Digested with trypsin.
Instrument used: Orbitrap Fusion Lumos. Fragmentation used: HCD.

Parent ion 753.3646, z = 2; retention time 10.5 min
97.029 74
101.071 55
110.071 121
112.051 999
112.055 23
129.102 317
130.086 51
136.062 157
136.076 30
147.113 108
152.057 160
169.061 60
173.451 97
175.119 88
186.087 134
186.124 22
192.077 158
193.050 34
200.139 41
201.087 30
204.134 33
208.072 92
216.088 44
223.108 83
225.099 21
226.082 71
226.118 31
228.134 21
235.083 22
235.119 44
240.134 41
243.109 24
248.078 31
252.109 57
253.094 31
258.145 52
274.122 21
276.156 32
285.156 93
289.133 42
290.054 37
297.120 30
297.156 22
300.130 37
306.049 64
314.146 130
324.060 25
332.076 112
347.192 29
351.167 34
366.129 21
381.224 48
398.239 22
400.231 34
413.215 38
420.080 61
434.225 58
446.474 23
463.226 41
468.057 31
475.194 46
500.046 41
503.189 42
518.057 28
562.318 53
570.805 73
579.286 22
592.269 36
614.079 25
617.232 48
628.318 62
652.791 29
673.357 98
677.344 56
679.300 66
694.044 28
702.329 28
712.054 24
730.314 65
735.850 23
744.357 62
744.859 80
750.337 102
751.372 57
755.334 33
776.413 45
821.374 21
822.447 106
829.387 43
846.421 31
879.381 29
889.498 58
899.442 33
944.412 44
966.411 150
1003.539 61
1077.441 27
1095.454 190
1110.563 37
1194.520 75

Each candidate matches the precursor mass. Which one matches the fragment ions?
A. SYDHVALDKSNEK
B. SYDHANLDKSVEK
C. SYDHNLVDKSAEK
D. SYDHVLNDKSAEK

C; SYDHNLVDKSAEK. Matched b and y fragment ions: 7 for A, 7 for B, 17 for C and 13 for D.

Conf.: 0.99
Peak annotations: Imm-H (110.071); y1-18 (129.102); y1-17 (130.086); Imm-Y (136.076); y1 (147.113); a2 (223.108); y2-18 (258.145); y2 (276.156); y3 (347.192); b3 (366.129); y4 (434.225); a4 (475.194); b4 (503.189); y5 (562.318); y10^2 (570.805); b5 (617.232); y11^2 (628.318); y6 (677.344); b6 (730.314); prec-18^2 (744.357); prec-17^2 (744.859); y7 (776.413); b7 (829.387); y8 (889.498); b8 (944.412); y9 (1003.539)